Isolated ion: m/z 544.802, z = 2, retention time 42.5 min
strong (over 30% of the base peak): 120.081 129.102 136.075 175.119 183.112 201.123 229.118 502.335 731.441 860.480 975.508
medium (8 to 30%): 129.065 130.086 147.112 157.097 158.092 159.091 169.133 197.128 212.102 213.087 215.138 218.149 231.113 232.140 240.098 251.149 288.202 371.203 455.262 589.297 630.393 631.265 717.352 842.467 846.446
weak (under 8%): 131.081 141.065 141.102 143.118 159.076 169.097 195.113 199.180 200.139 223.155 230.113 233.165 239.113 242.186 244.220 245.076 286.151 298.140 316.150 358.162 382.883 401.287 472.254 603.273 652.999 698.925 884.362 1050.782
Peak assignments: y1 175.119; y2 288.202; y3 401.287; y4 502.335; y5 630.393; y6 731.441; y7 860.480; y8 975.508; b2 229.118; b3 358.162; y1-NH3 158.092; y7-H2O 842.467; a2 201.123
Possible identities:
#1 LDETQTLLR | 99%
Modifications: none
Formula: C46H81N13O17
Intensity explained: 38%
Bonds covered: 8 of 8
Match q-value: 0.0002
From protein: Dynactin subunit 1 (Dctn1, O08788)
Protein's organism: Mus musculus
Residues the ladder does not order: none

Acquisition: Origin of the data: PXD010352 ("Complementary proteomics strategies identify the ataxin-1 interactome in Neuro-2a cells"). Sample source (organism): Mus musculus. Sample details: strain: Neuro-2a; material: cell lysate pulldown; genotype: GFP-ataxin-1[85Q] expression; treatment: arsenite; dose: 300 uM; time: 1 h arsenite after 24 h transfection; extract: GFP-trap pulldown. The protease used was trypsin. Source instrument: Q Exactive.